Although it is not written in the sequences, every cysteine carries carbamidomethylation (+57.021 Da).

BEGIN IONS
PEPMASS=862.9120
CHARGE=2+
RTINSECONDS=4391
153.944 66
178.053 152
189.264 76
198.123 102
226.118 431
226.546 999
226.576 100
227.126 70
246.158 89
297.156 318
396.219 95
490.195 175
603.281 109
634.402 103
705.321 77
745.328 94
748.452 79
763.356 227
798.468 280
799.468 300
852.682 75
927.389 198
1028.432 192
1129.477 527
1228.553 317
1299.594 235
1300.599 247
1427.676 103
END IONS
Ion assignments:
y_2	246.16
y_7	927.39
y_8	1028.43
y_9	1129.48
y_10	1228.55
y_11	1299.59
y_12	1427.68
y_12-H2O++	705.32
int PQA	297.16
y_11 iso1	1300.60
Assignment: ISPQAVTTYMEEEAR
ID confidence: 99%
Also possible: none
Modified residues: none
Elemental formula: C73H117N19O27S
Theoretical neutral mass: 1723.8087 Da
Share of listed intensity explained: 39%
Backbone bonds with an ion: 7 of 14
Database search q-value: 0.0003
Protein match: ABC transporter substrate-binding protein (CBS1_00235, A0ABX5QVM0)
Protein positions: 234-248
Residues the ladder does not order: I1-P3, Y9-E13, A14-R15

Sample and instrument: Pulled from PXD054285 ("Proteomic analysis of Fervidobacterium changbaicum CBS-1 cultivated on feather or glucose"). The sample originates from Fervidobacterium changbaicum. Experimental condition: strain: CBS-1; genome: CP026721. Cleaved with trypsin. Which instrument? Orbitrap Exploris 480.